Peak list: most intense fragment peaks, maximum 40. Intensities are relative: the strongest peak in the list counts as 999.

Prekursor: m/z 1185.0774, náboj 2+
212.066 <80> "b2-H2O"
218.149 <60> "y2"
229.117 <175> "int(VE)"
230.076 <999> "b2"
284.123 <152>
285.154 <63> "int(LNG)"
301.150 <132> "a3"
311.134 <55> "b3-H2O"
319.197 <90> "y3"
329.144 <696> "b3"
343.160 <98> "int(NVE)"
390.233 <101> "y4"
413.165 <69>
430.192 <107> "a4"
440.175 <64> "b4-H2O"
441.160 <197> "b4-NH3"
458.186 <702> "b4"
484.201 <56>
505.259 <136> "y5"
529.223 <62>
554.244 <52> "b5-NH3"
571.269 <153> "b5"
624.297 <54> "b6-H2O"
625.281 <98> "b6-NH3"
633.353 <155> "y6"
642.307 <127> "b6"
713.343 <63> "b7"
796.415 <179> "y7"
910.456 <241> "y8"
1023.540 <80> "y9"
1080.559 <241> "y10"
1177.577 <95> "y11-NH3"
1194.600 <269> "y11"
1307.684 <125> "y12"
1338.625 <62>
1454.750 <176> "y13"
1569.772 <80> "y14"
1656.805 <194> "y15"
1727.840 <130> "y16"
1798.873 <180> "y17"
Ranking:
1. DNVEIAASDFLNGLNYKDATAK: 99%
Modified residues: none
Elemental formula: C103H161N27O37
Calculated mass: 2368.1547 Da
Precursor mass error: -6.1 ppm
Share of listed intensity explained: 94%
Cleavages seen: 19 of 21
From protein: Leucine--tRNA ligase (leuS, A5FMG2)
Species: Flavobacterium johnsoniae
Precursor neutral mass: 2368.140 Da

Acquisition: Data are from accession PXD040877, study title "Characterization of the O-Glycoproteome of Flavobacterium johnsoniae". Sampled organism(s): Flavobacterium johnsoniae UW101. Sample conditions: strain: UW101; material: soluble fraction; extract: SDS-PAGE gel bands, trypsin digest. The digest was prepared with trypsin. These spectra were measured on Orbitrap Fusion Lumos.